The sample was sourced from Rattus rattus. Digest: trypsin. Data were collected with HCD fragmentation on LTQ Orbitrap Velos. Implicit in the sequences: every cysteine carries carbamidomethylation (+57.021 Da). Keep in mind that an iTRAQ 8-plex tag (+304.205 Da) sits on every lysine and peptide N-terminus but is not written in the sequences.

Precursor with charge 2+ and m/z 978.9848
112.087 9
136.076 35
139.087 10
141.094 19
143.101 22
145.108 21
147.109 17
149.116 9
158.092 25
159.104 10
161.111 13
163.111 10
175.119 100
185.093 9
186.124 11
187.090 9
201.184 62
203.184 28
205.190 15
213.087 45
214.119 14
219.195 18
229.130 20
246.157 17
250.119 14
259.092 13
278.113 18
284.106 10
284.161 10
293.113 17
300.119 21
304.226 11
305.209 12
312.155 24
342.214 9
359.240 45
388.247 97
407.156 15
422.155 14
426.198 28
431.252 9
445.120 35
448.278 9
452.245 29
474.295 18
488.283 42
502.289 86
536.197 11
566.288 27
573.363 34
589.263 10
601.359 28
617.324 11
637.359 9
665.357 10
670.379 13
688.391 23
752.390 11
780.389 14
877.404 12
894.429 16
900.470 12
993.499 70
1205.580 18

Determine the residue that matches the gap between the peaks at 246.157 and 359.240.
The distance between the peaks is 113.083, which fits the residue mass of leucine or isoleucine (L/I), 113.084.

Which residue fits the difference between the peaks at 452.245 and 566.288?
The distance between the peaks is 114.043, which fits the residue mass of asparagine (N), 114.043.

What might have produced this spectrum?
#1 M[Oxidation]NVSPDVNYEELAR - almost certain

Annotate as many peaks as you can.
175.119  y1
246.157  y2
359.240  y3
488.283  y4
617.324  y5
780.389  y6
894.429  y7
993.499  y8
1205.580  y10
452.245  b1
566.288  b2
665.357  b3
752.390  b4
158.092  y1-NH3
229.130  y2-NH3
342.214  y3-NH3
877.404  y7-NH3
502.289  b2-CH4SO
601.359  b3-CH4SO
688.391  b4-CH4SO
900.470  b6-CH4SO
637.359  a3
284.161  int. VSP
300.119  int. SPD
312.155  int. PDV
407.156  int. NYE
422.155  int. YEE
426.198  int. PDVN
536.197  int. NYEE
589.263  int. PDVNY
112.087  R-NH3 immonium
136.076  Y immonium
305.209  whole tag